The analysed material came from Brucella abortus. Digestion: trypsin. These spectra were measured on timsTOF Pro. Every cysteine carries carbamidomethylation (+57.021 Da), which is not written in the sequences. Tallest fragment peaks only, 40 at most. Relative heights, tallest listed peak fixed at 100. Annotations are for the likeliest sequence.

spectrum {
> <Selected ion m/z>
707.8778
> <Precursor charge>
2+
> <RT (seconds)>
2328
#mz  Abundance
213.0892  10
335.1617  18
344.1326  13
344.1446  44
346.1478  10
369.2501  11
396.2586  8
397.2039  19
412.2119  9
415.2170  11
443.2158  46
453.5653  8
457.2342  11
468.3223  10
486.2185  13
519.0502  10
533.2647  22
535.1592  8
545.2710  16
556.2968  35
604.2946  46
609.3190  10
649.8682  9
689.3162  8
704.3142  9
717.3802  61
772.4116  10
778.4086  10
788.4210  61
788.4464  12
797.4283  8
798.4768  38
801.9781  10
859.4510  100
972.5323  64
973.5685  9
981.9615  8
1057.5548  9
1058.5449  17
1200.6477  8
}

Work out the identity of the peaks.
344.1446 b3, 369.2501 internal-IAAL, 415.2170 a4, 443.2158 b4, 533.2647 y5, 556.2968 b5, 604.2946 y6, 609.3190 b6-18, 717.3802 y7, 788.4210 y8, 859.4510 y9, 972.5323 y10, 1200.6477 y12

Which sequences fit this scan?
VDEVIAALAAEGEK, confident, 99%

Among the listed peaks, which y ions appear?
y5, y6, y7, y8, y9, y10 and y12.